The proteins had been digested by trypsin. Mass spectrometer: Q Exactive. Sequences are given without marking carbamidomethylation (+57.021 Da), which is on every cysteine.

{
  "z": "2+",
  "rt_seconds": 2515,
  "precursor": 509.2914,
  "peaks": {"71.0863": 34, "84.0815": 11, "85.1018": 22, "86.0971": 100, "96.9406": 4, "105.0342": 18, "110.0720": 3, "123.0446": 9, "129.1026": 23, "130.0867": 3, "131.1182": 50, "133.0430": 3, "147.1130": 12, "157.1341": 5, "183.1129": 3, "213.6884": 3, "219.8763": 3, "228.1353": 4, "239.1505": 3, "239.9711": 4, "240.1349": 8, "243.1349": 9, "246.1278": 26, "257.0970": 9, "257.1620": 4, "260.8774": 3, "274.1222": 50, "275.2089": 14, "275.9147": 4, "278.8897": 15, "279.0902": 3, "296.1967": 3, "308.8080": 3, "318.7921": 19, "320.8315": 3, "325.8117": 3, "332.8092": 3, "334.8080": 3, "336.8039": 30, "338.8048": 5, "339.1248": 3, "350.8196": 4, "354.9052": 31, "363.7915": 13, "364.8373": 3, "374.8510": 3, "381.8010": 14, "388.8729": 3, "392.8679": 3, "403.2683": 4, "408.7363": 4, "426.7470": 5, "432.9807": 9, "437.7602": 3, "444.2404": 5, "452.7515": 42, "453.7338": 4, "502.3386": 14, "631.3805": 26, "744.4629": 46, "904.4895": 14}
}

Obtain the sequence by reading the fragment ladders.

Precursor (2+) at m/z 509.2914: neutral mass 1016.568 Da.

y ions in order from the C-terminus, measured from water plus a proton (19.018):
y1 147.1130: +128.0952 = K
y2 275.2089: +128.0959 = K
y3 403.2683: +128.0594 = Q
y4 502.3386: +99.0703 = V
y5 631.3805: +129.0419 = E
y6 744.4629: +113.0824 = L/I
y7 904.4895: +160.0266 = C(+57.02)
Intact peptide (MH+) less the final y ion: 113.09 = L/I

So the match is LCIEVQKK, and its mass works out to 1016.569 Da. The steps do not tell L from I, so the letters chosen there are not shown by the ladders.

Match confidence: 0.99
Annotation: 84.08 immonium K-NH3 | 86.10 immonium L/I | 129.10 y1-H2O | 130.09 y1-NH3 | 133.04 immonium C(cam) | 147.11 y1 | 228.14 int. VQ | 243.13 int. IE | 246.13 a2 | 257.16 int. QK | 274.12 b2 | 275.21 y2 | 403.27 y3 | 444.24 y7-NH3^2 | 452.75 y7^2 | 502.34 y4 | 631.38 y5 | 744.46 y6 | 904.49 y7